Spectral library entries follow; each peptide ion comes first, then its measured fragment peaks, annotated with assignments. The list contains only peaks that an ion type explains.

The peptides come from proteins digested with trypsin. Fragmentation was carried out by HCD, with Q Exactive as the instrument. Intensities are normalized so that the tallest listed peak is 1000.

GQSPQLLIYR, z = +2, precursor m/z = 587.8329
84.044, 191 <immonium Q-NH3>
86.096, 651 <immonium L/I>
101.071, 279 <immonium Q>
136.076, 144 <immonium Y>
157.097, 180 <internal SP-CO>
158.092, 141 <a2>
167.081, 127 <internal SP-H2O>
169.061, 705 <b2-NH3>
175.119, 646 <y1>
185.092, 88 <internal SP>
186.087, 1000 <b2>
198.124, 106 <internal PQ-CO>
226.118, 534 <internal PQ>
227.174, 81 <internal LL>
256.092, 200 <b3-NH3>
273.119, 235 <b3>
295.141, 173 <internal QSP-H2O>
313.150, 84 <internal QSP>
321.155, 148 <y2-NH3>
338.182, 315 <y2>
339.203, 255 <internal PQL>
426.233, 83 <internal SPQL>
443.263, 163 <y7-NH3^2+>
451.266, 324 <y3>
451.775, 250 <y7^2+>
564.350, 551 <y4>
677.434, 664 <y5>
805.497, 295 <y6>
902.544, 522 <y7>
989.583, 246 <y8>
Estimated probability: 0.99

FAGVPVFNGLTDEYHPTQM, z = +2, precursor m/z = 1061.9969
169.133, 449 <internal VP-CO>
191.118, 331 <a2>
197.128, 349 <internal VP>
212.102, 44 <internal TQ-H2O>
219.113, 705 <b2>
228.134, 67 <internal AGV>
230.113, 60 <internal TQ>
235.119, 165 <internal HP>
260.106, 107 <y2-H2O>
261.089, 73 <y2-NH3>
262.119, 36 <internal FN>
276.134, 1000 <b3>
278.116, 89 <y2>
309.155, 75 <internal PTQ-H2O>
319.141, 40 <internal FNG>
327.166, 59 <internal PTQ>
344.196, 117 <internal PVF>
347.207, 429 <a4>
375.203, 53 <b4>
379.164, 47 <y3>
430.172, 60 <internal EYH>
444.263, 48 <a5>
458.238, 52 <internal PVFN>
472.256, 44 <b5>
476.217, 263 <y4>
515.260, 45 <internal PVFNG>
595.265, 125 <y5-H2O>
613.274, 76 <y5>
759.325, 38 <y6-NH3>
776.335, 48 <y6>
905.377, 51 <y7>
1020.403, 41 <y8>
1121.451, 88 <y9>
1291.559, 69 <y11>
1405.607, 51 <y12>
1552.675, 72 <y13>
1748.807, 83 <y15>
Estimated probability: 0.99